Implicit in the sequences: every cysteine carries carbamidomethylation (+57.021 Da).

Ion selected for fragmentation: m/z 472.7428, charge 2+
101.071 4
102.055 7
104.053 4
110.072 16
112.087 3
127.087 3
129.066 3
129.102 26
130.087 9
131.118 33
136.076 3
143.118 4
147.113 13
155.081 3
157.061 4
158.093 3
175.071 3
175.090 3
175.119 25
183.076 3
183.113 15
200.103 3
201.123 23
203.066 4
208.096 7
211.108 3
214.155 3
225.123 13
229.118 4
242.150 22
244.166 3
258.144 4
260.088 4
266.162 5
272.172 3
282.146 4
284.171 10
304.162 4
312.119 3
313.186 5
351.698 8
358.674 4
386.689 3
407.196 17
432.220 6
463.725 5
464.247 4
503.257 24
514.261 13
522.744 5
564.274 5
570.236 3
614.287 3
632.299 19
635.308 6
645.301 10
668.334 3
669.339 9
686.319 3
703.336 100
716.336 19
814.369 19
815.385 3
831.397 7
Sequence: LQAEAQER - 99%
Calculated monoisotopic mass: 943.4723 Da
Intensity explained: 47%
Taxon: Mus musculus
Residues whose order the peaks leave open: none
Peak labels:
101.071 4 imm. Q
102.055 7 imm. E
104.053 4 n/a
110.072 16 n/a
112.087 3 imm. R-NH3
127.087 3 n/a
129.066 3 n/a
129.102 26 n/a
130.087 9 n/a
131.118 33 n/a
136.076 3 n/a
143.118 4 n/a
147.113 13 n/a
155.081 3 n/a
157.061 4 n/a
158.093 3 y1-NH3
175.071 3 n/a
175.090 3 n/a
175.119 25 y1
183.076 3 n/a
183.113 15 n/a
200.103 3 int QA
201.123 23 n/a
203.066 4 n/a
208.096 7 n/a
211.108 3 n/a
214.155 3 a2
225.123 13 b2-NH3
229.118 4 n/a
242.150 22 b2
244.166 3 n/a
258.144 4 n/a
260.088 4 n/a
266.162 5 n/a
272.172 3 n/a
282.146 4 n/a
284.171 10 n/a
304.162 4 y2
312.119 3 n/a
313.186 5 b3
351.698 8 n/a
358.674 4 n/a
386.689 3 n/a
407.196 17 y7-H2O++
432.220 6 y3
463.725 5 n/a
464.247 4 n/a
503.257 24 y4
514.261 13 n/a
522.744 5 n/a
564.274 5 n/a
570.236 3 n/a
614.287 3 y5-H2O
632.299 19 y5
635.308 6 n/a
645.301 10 n/a
668.334 3 n/a
669.339 9 n/a
686.319 3 n/a
703.336 100 y6
716.336 19 n/a
814.369 19 y7-NH3
815.385 3 n/a
831.397 7 y7

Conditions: The sample under study is from Mus musculus. Sample conditions: genotype: wild type; material: forebrain; extract: integral membrane fraction (carbonate-extracted); time: adult. Digestion of the proteins employed trypsin.